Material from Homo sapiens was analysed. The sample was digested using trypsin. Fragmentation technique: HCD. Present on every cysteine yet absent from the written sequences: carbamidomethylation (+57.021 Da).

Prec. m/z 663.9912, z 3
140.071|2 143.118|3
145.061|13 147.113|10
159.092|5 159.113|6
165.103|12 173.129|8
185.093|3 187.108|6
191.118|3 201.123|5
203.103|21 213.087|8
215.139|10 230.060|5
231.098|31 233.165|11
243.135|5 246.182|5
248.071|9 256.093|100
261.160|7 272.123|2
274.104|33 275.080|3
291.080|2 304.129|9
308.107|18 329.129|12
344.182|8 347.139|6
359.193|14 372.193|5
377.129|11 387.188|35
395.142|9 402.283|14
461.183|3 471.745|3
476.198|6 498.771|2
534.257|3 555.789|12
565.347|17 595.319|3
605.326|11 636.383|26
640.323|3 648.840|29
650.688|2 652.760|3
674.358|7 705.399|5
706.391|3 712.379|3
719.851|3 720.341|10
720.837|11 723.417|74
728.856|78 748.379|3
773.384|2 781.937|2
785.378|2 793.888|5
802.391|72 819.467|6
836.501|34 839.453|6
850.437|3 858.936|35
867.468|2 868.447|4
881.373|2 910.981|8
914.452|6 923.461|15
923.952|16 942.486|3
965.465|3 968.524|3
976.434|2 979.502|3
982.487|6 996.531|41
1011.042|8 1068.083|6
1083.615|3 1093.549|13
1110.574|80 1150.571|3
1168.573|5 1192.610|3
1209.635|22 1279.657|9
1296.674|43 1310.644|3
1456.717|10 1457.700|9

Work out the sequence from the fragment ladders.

Neutral mass 1988.952 Da (precursor m/z 663.9912, 3+).

Reading the y ions from the C-terminus, with water plus a proton (19.018) as the start:
y1 147.113: +128.095 = K
y2 246.182: +99.069 = V
y3 402.283: +156.101 = R
y4 565.347: +163.064 = Y
y5 636.383: +71.036 = A
y6 723.417: +87.034 = S
y7 836.501: +113.084 = L/I
y8 996.531: +160.030 = C(+57.02)
y9 1110.574: +114.043 = N
y10 1209.635: +99.061 = V
y11 1296.674: +87.039 = S
y12 1456.717: +160.043 = C(+57.02)
MH+ minus the last y ion: 533.24 = an unread stretch

Starting from a proton (1.007), the b series reads from the N-terminus:
b 145.061: +144.054 = maybe G + S; order not shown
b 274.104: +129.043 = E
b 387.188: +113.084 = L/I
b 534.257: +147.069 = F

Combined: <gap 144.054>ELFCSVNCLSAYRVK. These steps give only the mass of each gap. L is written for L/I.

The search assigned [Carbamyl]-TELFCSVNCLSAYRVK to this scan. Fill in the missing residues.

- [Carbamyl]-T: calculated 144.053, observed 144.054
The whole peptide comes to 1988.945 Da, against 1988.952 measured.

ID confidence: secure
Assigned peaks: 145.061 -> b1+ | 147.113 -> y1+ | 159.113 -> internal-SV-CO | 173.129 -> internal-LS-CO | 187.108 -> internal-SV | 201.123 -> internal-LS | 215.139 -> internal-EL-CO | 230.060 -> internal-CS-H2O | 233.165 -> internal-LF-CO | 243.135 -> internal-EL | 246.182 -> y2+ | 248.071 -> internal-CS | 256.093 -> b2-H2O+ | 261.160 -> internal-LF | 274.104 -> b2+ | 275.080 -> internal-NC | 308.107 -> internal-FC | 329.129 -> internal-CSV-H2O | 347.139 -> internal-CSV | 359.193 -> a3+ | 377.129 -> internal-FCS-H2O | 387.188 -> b3+ | 395.142 -> internal-FCS | 402.283 -> y3+ | 461.183 -> internal-CSVN | 498.771 -> y8++ | 534.257 -> b4+ | 555.789 -> y9++ | 565.347 -> y4+ | 605.326 -> y10++ | 636.383 -> y5+ | 640.323 -> y11-NH3++ | 648.840 -> y11++ | 705.399 -> y6-H2O+ | 706.391 -> y6-NH3+ | 719.851 -> y12-H2O++ | 720.341 -> y12-NH3++ | 720.837 -> y12-NH3++ M+1 | 723.417 -> y6+ | 728.856 -> y12++ | 802.391 -> y13++ | 819.467 -> y7-NH3+ | 836.501 -> y7+ | 858.936 -> y14++ | 914.452 -> y15-H2O++ | 923.461 -> y15++ | 979.502 -> y8-NH3+ | 996.531 -> y8+ | 1093.549 -> y9-NH3+ | 1110.574 -> y9+ | 1192.610 -> y10-NH3+ | 1209.635 -> y10+ | 1279.657 -> y11-NH3+ | 1296.674 -> y11+ | 1456.717 -> y12+